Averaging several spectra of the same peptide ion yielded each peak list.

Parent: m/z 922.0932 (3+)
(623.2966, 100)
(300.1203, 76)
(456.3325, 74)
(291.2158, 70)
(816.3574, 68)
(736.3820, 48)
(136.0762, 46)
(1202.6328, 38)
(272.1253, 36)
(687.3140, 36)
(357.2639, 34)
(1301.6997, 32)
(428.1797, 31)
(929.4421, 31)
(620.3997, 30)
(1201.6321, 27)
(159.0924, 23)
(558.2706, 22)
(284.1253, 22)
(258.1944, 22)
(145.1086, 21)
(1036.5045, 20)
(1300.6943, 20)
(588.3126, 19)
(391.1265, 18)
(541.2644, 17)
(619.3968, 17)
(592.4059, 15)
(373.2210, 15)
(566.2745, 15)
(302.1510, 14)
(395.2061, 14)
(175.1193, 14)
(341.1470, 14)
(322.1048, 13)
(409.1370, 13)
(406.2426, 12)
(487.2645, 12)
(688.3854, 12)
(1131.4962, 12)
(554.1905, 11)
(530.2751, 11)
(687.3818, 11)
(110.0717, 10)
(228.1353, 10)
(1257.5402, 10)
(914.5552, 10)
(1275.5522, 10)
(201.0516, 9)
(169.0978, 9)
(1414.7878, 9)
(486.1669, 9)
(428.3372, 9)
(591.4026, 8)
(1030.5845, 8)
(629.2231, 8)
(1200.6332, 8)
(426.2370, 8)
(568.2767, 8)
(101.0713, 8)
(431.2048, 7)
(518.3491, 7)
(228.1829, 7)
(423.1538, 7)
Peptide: [+144.1021]-SYYEELSDGSPADGLNWIGC[+57.0215]DK[+144.1021]
Assignment confidence: secure, 99%
PTMs: an iTRAQ 4-plex tag on the N-terminus, carbamidomethylation on C20 and an iTRAQ 4-plex tag on K22; Calculated mass: 2763.2578 Da; Bond coverage: 13 of 21; Residues the ladder does not order: S1-Y2, S7-D8, G9-S10, P11-L15, N16-W17
Ions assigned:
(623.2966, 100) [y4]
(300.1203, 76) [?]
(456.3325, 74) [?]
(291.2158, 70) [y1]
(816.3574, 68) [b5]
(736.3820, 48) [y5]
(136.0762, 46) [imm Y]
(1202.6328, 38) [?]
(272.1253, 36) [?]
(687.3140, 36) [b4]
(357.2639, 34) [?]
(1301.6997, 32) [?]
(428.1797, 31) [?]
(929.4421, 31) [b6]
(620.3997, 30) [?]
(1201.6321, 27) [?]
(159.0924, 23) [imm W]
(558.2706, 22) [b3]
(284.1253, 22) [internal PAD]
(258.1944, 22) [?]
(145.1086, 21) [cleaved tag]
(1036.5045, 20) [y7]
(1300.6943, 20) [?]
(588.3126, 19) [?]
(391.1265, 18) [?]
(541.2644, 17) [?]
(619.3968, 17) [?]
(592.4059, 15) [?]
(373.2210, 15) [?]
(566.2745, 15) [y3]
(302.1510, 14) [?]
(395.2061, 14) [b2]
(175.1193, 14) [?]
(341.1470, 14) [internal PADG]
(322.1048, 13) [?]
(409.1370, 13) [?]
(406.2426, 12) [y2]
(487.2645, 12) [?]
(688.3854, 12) [?]
(1131.4962, 12) [b8]
(554.1905, 11) [?]
(530.2751, 11) [a3]
(687.3818, 11) [?]
(110.0717, 10) [?]
(228.1353, 10) [?]
(1257.5402, 10) [b10-H2O]
(914.5552, 10) [?]
(1275.5522, 10) [b10]
(201.0516, 9) [?]
(169.0978, 9) [?]
(1414.7878, 9) [?]
(486.1669, 9) [?]
(428.3372, 9) [?]
(591.4026, 8) [?]
(1030.5845, 8) [?]
(629.2231, 8) [?]
(1200.6332, 8) [?]
(426.2370, 8) [?]
(568.2767, 8) [internal PADGLN]
(101.0713, 8) [?]
(431.2048, 7) [?]
(518.3491, 7) [?]
(228.1829, 7) [?]
(423.1538, 7) [?]

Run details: In terms of species, the sample is from Plasmodium falciparum. Note that fragmentation was by HCD.